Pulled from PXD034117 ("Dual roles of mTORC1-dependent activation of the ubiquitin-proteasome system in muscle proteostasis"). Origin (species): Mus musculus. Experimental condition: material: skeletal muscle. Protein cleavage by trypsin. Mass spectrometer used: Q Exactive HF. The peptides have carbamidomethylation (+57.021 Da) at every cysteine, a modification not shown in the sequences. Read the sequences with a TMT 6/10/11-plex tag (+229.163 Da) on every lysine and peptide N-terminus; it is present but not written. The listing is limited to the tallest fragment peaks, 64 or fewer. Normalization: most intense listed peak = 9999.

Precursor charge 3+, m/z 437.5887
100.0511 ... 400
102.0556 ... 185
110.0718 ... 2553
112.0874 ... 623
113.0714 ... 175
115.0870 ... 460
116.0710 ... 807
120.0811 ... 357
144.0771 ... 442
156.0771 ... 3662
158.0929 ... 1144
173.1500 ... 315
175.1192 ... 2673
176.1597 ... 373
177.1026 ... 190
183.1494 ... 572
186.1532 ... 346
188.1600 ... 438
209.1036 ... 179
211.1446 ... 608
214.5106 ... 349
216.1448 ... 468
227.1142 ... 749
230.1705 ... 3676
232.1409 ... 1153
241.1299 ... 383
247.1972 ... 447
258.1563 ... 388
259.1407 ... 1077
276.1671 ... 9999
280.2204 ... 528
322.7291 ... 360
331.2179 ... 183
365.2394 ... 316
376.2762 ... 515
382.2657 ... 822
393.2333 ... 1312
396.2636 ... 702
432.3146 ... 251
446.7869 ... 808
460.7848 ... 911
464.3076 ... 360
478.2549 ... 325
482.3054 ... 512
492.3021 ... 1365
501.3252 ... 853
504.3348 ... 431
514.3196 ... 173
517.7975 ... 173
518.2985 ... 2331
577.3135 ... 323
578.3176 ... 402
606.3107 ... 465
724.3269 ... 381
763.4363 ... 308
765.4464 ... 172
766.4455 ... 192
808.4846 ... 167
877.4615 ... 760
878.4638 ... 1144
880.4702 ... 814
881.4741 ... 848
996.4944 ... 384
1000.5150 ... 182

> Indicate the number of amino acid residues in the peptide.
A total of 7 residues.

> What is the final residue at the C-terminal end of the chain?
Arginine (R).

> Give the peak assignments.
E immonium: 102.0556
R-NH3 immonium: 112.0874
F immonium: 120.0811
y1-NH3: 158.0929
y1: 175.1192
cleaved tag: 230.1705
y2-H2O: 258.1563
y2-NH3: 259.1407
y2: 276.1671
b2++: 322.7291
b3++: 396.2636
b4++: 460.7848
b5++: 518.2985
y6: 724.3269

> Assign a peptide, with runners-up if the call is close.
1. KGFEDTR - 0.99

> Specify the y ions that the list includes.
y1, y2 and y6.